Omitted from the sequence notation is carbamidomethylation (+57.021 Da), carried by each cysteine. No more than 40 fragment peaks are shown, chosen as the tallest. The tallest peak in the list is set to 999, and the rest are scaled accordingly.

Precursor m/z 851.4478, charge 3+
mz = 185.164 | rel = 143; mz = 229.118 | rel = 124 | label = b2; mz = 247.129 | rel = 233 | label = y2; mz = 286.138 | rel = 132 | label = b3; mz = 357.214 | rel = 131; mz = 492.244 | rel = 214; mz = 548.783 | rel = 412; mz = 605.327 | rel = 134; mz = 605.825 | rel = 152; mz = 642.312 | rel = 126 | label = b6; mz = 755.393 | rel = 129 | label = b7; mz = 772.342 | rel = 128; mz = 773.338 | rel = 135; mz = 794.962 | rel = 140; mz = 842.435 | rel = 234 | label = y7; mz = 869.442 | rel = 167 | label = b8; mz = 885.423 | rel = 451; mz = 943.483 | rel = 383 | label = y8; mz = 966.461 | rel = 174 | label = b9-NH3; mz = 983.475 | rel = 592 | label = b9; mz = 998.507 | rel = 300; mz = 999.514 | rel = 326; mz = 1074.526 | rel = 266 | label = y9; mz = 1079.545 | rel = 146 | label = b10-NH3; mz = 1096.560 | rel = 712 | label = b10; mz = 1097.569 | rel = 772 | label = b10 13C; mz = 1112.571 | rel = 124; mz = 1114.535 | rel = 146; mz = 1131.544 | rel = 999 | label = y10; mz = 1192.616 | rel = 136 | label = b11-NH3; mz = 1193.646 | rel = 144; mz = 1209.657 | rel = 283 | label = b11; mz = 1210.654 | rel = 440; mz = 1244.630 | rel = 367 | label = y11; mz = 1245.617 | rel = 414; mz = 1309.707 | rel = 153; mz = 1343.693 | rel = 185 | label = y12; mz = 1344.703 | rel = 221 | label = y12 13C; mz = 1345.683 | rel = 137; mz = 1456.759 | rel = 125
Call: IDGVEQLNNILVIGMTNRPDLID
How sure: confident
Modifications: none | Monoisotopic mass: 2551.3316 Da | Precursor mass error: -3.9 ppm | Species: Cricetulus griseus | Neutral mass: 2551.322 Da

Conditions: In terms of species, the sample is from Cricetulus griseus. Experimental condition: strain: CHO-K1 (monoclonal antibody producing); material: cells; medium: SFM-II; treatment: temperature shift to 31 °C. Proteins were subjected to digestion with trypsin. Acquisition details: instrument Orbitrap Eclipse, fragmentation HCD.